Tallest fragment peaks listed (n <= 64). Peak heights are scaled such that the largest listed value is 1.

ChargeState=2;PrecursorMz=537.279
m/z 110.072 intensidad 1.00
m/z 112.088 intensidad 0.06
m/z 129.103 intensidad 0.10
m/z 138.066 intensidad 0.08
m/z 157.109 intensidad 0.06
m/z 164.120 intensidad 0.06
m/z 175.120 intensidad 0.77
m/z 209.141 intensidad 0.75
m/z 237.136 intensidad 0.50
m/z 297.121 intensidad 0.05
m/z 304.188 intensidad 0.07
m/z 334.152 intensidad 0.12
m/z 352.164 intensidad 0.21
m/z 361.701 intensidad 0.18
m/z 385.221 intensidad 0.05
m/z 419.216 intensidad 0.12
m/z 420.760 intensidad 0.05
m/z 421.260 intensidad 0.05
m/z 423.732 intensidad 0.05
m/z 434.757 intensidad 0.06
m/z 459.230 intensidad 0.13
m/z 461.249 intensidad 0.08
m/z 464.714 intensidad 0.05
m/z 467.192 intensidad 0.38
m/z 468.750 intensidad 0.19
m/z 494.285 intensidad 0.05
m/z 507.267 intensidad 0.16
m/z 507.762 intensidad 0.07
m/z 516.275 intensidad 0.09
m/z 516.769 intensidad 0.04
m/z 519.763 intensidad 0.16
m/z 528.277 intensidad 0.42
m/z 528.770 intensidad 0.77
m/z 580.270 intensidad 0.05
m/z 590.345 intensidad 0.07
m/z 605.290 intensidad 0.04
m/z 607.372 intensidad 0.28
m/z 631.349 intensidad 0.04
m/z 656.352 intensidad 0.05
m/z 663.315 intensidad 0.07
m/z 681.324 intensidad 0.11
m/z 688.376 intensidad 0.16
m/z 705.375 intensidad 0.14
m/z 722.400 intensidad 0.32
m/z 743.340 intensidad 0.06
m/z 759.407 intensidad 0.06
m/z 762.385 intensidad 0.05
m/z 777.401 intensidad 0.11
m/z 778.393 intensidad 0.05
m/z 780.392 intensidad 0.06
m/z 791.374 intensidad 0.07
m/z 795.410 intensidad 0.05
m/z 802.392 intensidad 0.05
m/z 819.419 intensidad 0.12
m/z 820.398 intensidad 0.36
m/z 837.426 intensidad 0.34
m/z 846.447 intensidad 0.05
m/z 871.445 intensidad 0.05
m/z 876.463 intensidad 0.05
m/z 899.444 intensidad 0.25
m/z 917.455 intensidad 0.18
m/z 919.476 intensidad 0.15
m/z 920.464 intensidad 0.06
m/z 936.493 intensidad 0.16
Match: HVDDIYRR - confident, 99%
Mods: none | Elemental formula: C46H72N16O14 | Theoretical neutral mass: 1072.5414 Da | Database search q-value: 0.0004 | Source protein: Adenylosuccinate lyase (GFC01_14605, A0A6N7IVJ5) | Residues: 420-427 | Observed mass: 1072.543 Da | Order taken from the database: none
Assignments: 110.072 imm. H, 112.088 imm. R-NH3, 157.109 y1-H2O, 175.120 y1, 209.141 a2, 237.136 b2, 304.188 y4^2+, 334.152 b3-H2O, 352.164 b3, 361.701 y5^2+, 419.216 y6^2+, 467.192 b4, 468.750 y7^2+, 494.285 y3, 528.277 precursor-H2O^2+, 528.770 precursor-NH3^2+, 580.270 b5, 590.345 y4-NH3, 607.372 y4, 705.375 y5-NH3, 722.400 y5, 743.340 b6, 819.419 y6-H2O, 820.398 y6-NH3, 837.426 y6, 871.445 a7, 899.444 b7, 919.476 y7-NH3, 936.493 y7

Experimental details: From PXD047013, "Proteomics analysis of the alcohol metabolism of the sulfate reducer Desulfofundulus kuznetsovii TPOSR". Sample from Desulfofundulus sp. TPOSR. Conditions of this sample: strain: TPOSR (DSM 110707); genome: GCF_011393055.1; material: cells; treatment: methanol (20 mM) as electron donor; time: mid-exponential phase. The protease used was trypsin. Recorded with HCD fragmentation (instrument: Orbitrap Exploris 480).